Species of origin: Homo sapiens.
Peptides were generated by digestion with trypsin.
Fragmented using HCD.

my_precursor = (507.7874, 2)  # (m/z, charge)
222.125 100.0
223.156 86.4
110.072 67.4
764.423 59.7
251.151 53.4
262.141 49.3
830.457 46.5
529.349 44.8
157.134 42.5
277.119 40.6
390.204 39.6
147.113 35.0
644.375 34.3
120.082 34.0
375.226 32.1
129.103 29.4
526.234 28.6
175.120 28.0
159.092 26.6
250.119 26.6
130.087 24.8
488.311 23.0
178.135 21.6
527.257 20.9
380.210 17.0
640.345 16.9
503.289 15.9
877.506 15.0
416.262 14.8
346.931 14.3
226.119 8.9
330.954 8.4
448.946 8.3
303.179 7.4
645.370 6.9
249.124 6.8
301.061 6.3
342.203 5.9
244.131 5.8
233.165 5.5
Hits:
1. HIFEILDK 0.99
Formula: C48H75N11O13; Organism: Homo sapiens
Peak identities: 110.072 (imm(H)) | 120.082 (imm(F)) | 129.103 (y1-H2O) | 130.087 (y1-NH3) | 147.113 (y1) | 223.156 (a2) | 244.131 (y2-H2O) | 249.124 (internal FE-CO) | 251.151 (b2) | 262.141 (y2) | 277.119 (internal FE) | 342.203 (internal ILD) | 375.226 (y3) | 380.210 (b3-H2O) | 390.204 (internal IFE) | 488.311 (y4) | 503.289 (internal IFEI) | 640.345 (b5) | 764.423 (y6) | 877.506 (y7)